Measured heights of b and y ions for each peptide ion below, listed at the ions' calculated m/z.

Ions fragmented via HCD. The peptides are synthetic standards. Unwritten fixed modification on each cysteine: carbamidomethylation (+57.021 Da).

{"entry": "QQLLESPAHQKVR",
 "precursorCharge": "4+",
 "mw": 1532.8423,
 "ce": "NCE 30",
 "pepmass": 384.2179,
 "mz_array": [418.248, 334.204, 175.119, 461.764, 530.341, 370.208, 279.168, 369.722, 667.400, 257.124, 738.437, 402.282, 483.293, 526.286, 274.187, 612.335, 308.179],
 "intensity_array": [1000, 672, 573, 517, 509, 484, 331, 327, 312, 304, 184, 178, 169, 74, 62, 53, 39],
 "label": ["y7++", "y5++", "y1", "y8++", "y4", "b3", "y7+++", "y6++", "y5", "b2", "y6", "y3", "b4", "y9++", "y2", "b5", "y8+++"]}

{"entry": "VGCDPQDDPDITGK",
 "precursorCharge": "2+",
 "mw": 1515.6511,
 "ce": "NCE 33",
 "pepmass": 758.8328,
 "mz_array": [1085.511, 630.346, 543.259, 305.182, 432.155, 860.400, 147.113, 204.134, 317.128, 745.373, 1200.538, 600.773, 157.097, 418.266],
 "intensity_array": [1000, 927, 748, 526, 391, 339, 339, 297, 290, 249, 241, 231, 230, 187],
 "label": ["y10", "y6", "y10++", "y3", "b4", "y8", "y1", "y2", "b3", "y7", "y11", "y11++", "b2", "y4"]}

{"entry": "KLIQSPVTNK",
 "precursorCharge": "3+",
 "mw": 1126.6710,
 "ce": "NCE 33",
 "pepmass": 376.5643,
 "mz_array": [362.203, 147.113, 355.270, 261.156, 461.272, 558.325, 279.666, 570.361, 242.186, 483.329],
 "intensity_array": [1000, 763, 572, 568, 532, 530, 366, 170, 149, 116],
 "label": ["y3", "y1", "b3", "y2", "y4", "y5", "y5++", "b5", "b2", "b4"]}

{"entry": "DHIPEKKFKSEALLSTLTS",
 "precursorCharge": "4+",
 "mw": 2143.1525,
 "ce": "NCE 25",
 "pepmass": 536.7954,
 "mz_array": [207.098, 106.050, 912.996, 609.000, 680.377, 646.695, 546.307, 366.177, 575.317, 575.322, 253.093, 508.612, 818.956, 862.473, 508.261, 762.414, 670.354, 631.363, 969.538, 470.917, 593.668, 592.273, 562.317],
 "intensity_array": [1000, 822, 792, 745, 653, 565, 391, 326, 241, 241, 202, 174, 156, 144, 128, 123, 105, 102, 93, 82, 68, 67, 65],
 "label": ["y2", "y1", "b16++", "b16+++", "b18+++", "b17+++", "b14+++", "b3", "b15+++", "y11++", "b2", "b13+++", "b14++", "b15++", "y5", "b13++", "b11++", "y17+++", "b17++", "b12+++", "y16+++", "b5", "b9++"]}

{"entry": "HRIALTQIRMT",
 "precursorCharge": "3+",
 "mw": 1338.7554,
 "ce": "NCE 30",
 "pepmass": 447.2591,
 "mz_array": [520.291, 648.350, 239.648, 478.288, 749.397, 296.190, 591.373, 346.714, 407.207, 120.066, 294.167, 410.743, 545.336, 601.856, 692.420, 204.129, 820.479, 147.587, 862.482, 375.202, 251.106, 407.251, 610.856, 933.519, 260.649],
 "intensity_array": [1000, 950, 869, 836, 722, 671, 644, 373, 358, 283, 171, 170, 163, 152, 136, 96, 69, 68, 65, 59, 46, 36, 31, 23, 22],
 "label": ["y4", "y5", "b4++", "b4", "y6", "b5++", "b5", "b6++", "y3", "y1", "b2", "b7++", "b9++", "y10++", "b6", "b3++", "b7", "b2++", "y7", "y6++", "y2", "b3", "b10++", "y8", "y4++"]}